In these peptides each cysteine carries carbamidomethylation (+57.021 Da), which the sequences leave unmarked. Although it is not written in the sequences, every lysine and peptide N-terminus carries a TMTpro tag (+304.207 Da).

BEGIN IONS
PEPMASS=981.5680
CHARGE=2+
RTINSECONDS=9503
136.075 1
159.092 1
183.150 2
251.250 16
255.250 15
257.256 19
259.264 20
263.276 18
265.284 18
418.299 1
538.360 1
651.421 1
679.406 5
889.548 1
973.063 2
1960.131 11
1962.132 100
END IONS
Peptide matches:
* INFPIYVWSSK (80%)
What each peak is:
538.360  y(2)+ +SK
418.299  b(1)+ +I
679.406  b(3)+ +NF
889.548  b(5)+ +PI
651.421  a(3)+
973.063  precursor-NH3++
1962.132  precursor+
136.075  imm. Y
159.092  imm. W

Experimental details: The biological source of the sample is Cricetulus griseus. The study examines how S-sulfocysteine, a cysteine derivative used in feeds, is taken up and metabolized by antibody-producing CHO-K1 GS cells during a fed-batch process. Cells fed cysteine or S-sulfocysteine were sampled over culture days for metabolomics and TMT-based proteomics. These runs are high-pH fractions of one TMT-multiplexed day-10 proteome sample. Recorded for this sample: run type: fraction series; strain: CHO-K1 GS; material: cells; extract: tryptic peptides, high pH reversed-phase fraction; fraction: fraction 4. The peptides result from digestion with trypsin. Data were collected on timsTOF Pro.